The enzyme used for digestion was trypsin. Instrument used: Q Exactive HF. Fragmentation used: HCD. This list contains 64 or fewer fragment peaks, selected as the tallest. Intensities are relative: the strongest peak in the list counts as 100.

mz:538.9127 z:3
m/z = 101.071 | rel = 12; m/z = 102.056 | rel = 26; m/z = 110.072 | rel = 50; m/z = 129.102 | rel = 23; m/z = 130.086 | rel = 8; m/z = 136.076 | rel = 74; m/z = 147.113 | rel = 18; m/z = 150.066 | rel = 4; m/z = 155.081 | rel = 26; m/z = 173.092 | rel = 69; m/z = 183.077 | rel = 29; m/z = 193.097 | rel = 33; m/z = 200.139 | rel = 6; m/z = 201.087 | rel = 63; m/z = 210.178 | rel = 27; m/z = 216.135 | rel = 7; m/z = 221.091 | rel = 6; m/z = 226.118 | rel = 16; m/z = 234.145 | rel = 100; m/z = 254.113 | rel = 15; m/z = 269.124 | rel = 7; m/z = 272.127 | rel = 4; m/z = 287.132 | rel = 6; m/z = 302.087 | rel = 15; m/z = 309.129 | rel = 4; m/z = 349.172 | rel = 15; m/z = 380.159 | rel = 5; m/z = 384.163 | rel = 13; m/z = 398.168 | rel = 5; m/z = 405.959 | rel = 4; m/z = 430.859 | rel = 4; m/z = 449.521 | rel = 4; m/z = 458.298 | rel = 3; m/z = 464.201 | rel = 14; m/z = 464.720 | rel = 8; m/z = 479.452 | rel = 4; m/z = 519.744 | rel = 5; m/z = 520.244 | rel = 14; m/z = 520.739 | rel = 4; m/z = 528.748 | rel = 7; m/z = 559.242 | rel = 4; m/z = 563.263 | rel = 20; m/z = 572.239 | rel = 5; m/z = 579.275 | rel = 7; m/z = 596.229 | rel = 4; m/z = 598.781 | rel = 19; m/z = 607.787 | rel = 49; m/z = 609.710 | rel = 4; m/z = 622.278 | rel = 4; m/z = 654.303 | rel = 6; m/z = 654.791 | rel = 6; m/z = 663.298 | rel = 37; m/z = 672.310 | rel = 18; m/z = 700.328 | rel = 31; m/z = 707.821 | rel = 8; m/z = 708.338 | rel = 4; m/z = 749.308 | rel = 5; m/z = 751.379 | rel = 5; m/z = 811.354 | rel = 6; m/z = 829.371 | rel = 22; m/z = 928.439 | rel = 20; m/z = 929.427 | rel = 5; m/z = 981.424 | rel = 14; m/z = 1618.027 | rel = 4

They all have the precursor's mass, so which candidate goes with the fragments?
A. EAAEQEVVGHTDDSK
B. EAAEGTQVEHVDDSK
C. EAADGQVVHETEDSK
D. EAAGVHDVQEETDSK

Result: B, EAAEGTQVEHVDDSK.

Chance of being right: 99%
Fragment annotation:
101.071  immonium Q
102.056  a1
110.072  immonium H
129.102  y1-H2O
130.086  y1-NH3
147.113  y1
173.092  a2
183.077  b2-H2O
201.087  b2
216.135  y2-H2O
234.145  y2
254.113  b3-H2O
272.127  b3
349.172  y3
464.201  y4
464.720  y8++
519.744  y9-H2O++
520.244  y9-NH3++
528.748  y9++
559.242  b6
563.263  y5
579.275  y10++
598.781  y11-H2O++
607.787  y11++
663.298  y12-H2O++
672.310  y12++
700.328  y6
707.821  y13++
811.354  y7-H2O
829.371  y7
928.439  y8